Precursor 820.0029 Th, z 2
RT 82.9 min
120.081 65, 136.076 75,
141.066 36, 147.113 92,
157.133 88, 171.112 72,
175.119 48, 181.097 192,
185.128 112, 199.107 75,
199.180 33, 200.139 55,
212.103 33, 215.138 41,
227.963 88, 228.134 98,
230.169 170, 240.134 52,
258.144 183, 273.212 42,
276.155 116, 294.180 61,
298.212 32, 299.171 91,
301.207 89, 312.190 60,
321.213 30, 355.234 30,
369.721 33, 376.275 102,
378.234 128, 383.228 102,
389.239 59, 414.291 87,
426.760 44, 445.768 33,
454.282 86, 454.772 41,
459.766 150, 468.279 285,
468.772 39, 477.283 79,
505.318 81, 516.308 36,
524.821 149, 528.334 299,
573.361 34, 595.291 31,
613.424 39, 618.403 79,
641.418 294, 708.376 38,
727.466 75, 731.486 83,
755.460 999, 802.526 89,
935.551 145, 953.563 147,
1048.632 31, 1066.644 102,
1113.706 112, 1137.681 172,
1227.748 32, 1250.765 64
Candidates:
* ALNLNPTLALIEK[TMT6plex], 90%
Mods: a TMT 6/10/11-plex tag on K13; Molecular formula: C72[13C]4H132N17[15N]O21; Theoretical neutral mass: 1637.9919 Da; Explained intensity: 16%; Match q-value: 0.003; Order not fixed by the main ion series: A1-L2, P6-L8
Annotation:
* 230.169 = whole tag
* 185.128 = b2
* 1113.706 = y8
* 376.275 = y1
* 299.171 = b3
* 802.526 = y5
* 157.133 = a2
* 731.486 = y4
* 505.318 = y2
* 618.403 = y3
* 1227.748 = y9

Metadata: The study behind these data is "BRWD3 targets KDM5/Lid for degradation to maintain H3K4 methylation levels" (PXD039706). Sample organism: Drosophila melanogaster. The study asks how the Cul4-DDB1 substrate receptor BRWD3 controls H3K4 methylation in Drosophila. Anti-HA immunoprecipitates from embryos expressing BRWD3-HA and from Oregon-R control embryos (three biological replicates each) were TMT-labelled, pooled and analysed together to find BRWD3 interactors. Experimental condition: material: embryos; time: 18-24 h after egg laying; extract: anti-HA immunoprecipitation; mixed conditions: BRWD3-HA IP and Oregon-R control IP, 3 replicates each. Protease used: trypsin. Instrument = Orbitrap Fusion; fragmentation = HCD.